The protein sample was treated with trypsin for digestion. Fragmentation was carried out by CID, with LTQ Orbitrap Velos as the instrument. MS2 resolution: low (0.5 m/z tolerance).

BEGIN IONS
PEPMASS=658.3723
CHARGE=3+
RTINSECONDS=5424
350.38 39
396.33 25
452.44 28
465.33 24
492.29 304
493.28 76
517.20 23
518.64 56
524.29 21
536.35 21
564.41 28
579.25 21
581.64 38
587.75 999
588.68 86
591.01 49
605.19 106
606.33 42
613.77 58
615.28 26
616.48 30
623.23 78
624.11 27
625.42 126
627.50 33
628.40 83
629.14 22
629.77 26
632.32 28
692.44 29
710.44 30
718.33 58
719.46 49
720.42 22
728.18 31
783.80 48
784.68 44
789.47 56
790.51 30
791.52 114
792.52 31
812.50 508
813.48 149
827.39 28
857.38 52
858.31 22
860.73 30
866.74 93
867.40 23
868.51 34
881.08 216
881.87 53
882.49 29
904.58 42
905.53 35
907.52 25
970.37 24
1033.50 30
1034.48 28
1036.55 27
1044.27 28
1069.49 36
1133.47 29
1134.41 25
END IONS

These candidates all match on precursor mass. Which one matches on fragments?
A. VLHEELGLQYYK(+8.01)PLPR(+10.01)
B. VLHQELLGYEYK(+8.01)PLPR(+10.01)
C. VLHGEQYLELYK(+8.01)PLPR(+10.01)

C, which is VLHGEQYLELYK(+8.01)PLPR(+10.01).

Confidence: 99%
Marked peaks: 492.29 y4; 628.40 y5; 791.52 y6; 904.58 y7; 1033.50 y8; 812.50 y13++; 881.08 y14++; 587.75 y14+++; 625.42 y15+++; 536.35 b5; 827.39 b7; 1069.49 b9; 493.28 y4 13C; 792.52 y6 13C